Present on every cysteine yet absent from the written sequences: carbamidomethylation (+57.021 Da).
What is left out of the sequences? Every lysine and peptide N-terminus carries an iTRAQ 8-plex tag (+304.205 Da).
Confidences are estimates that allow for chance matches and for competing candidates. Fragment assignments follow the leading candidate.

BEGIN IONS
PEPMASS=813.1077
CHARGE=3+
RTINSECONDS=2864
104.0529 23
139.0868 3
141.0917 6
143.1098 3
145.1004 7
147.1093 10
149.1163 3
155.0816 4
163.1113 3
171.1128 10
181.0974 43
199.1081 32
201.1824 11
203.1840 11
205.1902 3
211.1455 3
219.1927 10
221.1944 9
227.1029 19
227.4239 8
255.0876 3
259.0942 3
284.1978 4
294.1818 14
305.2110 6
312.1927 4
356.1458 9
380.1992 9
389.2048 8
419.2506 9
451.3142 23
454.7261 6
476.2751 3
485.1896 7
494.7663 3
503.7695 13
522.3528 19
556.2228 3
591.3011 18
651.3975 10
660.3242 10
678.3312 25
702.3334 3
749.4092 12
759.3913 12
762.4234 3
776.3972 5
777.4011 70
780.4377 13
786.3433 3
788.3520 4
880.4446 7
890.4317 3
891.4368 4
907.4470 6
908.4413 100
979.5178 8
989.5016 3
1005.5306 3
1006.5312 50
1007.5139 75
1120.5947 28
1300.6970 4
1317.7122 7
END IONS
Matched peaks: {"104.05": "immonium M", "171.11": "int. PT-CO", "181.10": "int. PT-H2O", "199.11": "int. PT", "227.10": "int. PE", "294.18": "int. LPT-H2O", "305.21": "cleaved tag", "312.19": "int. LPT", "356.15": "int. PEE", "419.25": "b1", "451.31": "y1", "476.28": "b2", "485.19": "int. PEEE", "494.77": "y6-H2O 2+", "503.77": "y6 2+", "522.35": "y2", "556.22": "int. PEEEA", "591.30": "b3", "651.40": "y3", "660.32": "b4-H2O", "678.33": "b4", "749.41": "a5", "759.39": "b5-H2O", "762.42": "y4-H2O", "777.40": "b5", "780.44": "y4", "880.44": "a6", "890.43": "b6-H2O", "908.44": "b6", "979.52": "a7", "989.50": "b7-H2O", "1006.53": "y6", "1007.51": "b7", "1120.59": "b8", "1317.71": "y9"}
Leading candidate: NGDSVMVLPTIPEEEAK, probability 99%
Theoretical neutral mass: 2436.3032 Da | Intensity explained: 81% | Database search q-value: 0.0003 | Residues the ladder does not order: P9-I11, P12-E13

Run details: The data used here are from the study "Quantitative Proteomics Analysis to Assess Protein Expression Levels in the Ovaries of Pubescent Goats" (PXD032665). Sampled organism(s): Capra hircus. Conditions of this sample: strain: Anhui white goat; material: ovary; itraq mix: prepubertal and pubertal ovaries. The protease used was trypsin. Instrument for these spectra: Q Exactive HF.